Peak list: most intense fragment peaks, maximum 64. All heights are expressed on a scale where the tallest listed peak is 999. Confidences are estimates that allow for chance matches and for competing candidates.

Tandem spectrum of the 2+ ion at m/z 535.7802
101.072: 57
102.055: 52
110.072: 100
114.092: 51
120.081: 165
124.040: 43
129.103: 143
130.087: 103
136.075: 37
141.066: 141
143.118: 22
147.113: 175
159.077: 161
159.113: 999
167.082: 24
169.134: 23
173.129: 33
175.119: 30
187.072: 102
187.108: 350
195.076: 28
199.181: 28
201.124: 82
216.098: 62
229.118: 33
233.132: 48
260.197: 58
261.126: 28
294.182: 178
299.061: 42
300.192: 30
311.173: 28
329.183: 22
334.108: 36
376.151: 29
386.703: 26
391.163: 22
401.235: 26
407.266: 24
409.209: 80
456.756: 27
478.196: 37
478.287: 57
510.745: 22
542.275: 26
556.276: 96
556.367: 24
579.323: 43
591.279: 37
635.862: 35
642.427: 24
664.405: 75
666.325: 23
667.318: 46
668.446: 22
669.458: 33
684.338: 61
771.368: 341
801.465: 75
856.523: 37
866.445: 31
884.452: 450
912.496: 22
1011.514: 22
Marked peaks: y_1 +K = 147.113, y_2 +F = 294.182, y_3 +D = 409.209, y_4 +F = 556.276, y_5 +Q = 684.338, y_6 +S = 771.368, y_7 +L = 884.452, b_2 +SV = 187.108, b_3 +L = 300.192, y_1-H2O = 129.103, y_1-NH3 = 130.087, y_5-H2O = 666.325, y_7-H2O = 866.445, a_2 = 159.113, LS-CO internal = 173.129, LS internal = 201.124, SQ internal = 216.098, LSQ-H2O internal = 311.173, LSQ internal = 329.183, QFD internal = 391.163, SQFD internal = 478.196, immonium Q = 101.072, immonium F = 120.081
Match: SVLSQFDFK
ID confidence: confident, 99%
Chemical formula: C50H75N11O15 | Theoretical neutral mass: 1069.5444 Da | Cleavages seen: 7 of 8 | Observed mass: 1069.546 Da | Termini: one end was not made by the enzyme

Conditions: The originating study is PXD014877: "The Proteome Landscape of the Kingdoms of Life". Recorded for this sample: organism: Gallus gallus; fraction: high-pH fraction 7. Protease used: trypsin. Run on Q Exactive, fragmented with HCD.